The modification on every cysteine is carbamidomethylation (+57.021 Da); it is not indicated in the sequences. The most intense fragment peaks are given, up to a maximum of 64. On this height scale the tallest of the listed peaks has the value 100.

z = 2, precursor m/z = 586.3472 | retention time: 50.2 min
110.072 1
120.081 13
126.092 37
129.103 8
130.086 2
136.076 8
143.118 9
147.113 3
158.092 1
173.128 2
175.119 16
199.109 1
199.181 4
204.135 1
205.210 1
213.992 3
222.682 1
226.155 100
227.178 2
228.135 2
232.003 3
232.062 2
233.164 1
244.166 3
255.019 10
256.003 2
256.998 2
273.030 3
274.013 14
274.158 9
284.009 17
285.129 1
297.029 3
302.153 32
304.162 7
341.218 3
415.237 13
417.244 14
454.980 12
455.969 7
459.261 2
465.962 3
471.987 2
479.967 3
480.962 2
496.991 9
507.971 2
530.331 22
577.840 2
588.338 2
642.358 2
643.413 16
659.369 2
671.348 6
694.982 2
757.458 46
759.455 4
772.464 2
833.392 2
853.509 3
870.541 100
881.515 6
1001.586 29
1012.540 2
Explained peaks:
ion	m/z
a1	143.118
y1-NH3	158.092
y1	175.119
LL-CO internal	199.181
LL internal	227.178
LN internal	228.135
a2	274.158
b2-NH3	285.129
b2	302.153
y2	304.162
LNL internal	341.218
b3	415.237
y3	417.244
y4	530.331
precursor-NH3 2+	577.840
b5	642.358
y5	643.413
y6	757.458
y7-NH3	853.509
y7	870.541
y8	1001.586
Proposed peptides:
1. [Acetyl]-KMLNLLLER	95%
Formula: C52H94N14O14S
Precursor error: +0.3 ppm
Explained intensity: 52%
Backbone bonds with an ion: 8 of 8
Taxon: Homo sapiens
Observed mass: 1170.680 Da
Residues the ladder does not order: none

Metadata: Sample from Homo sapiens. Digest: trypsin. Precursors were fragmented using HCD.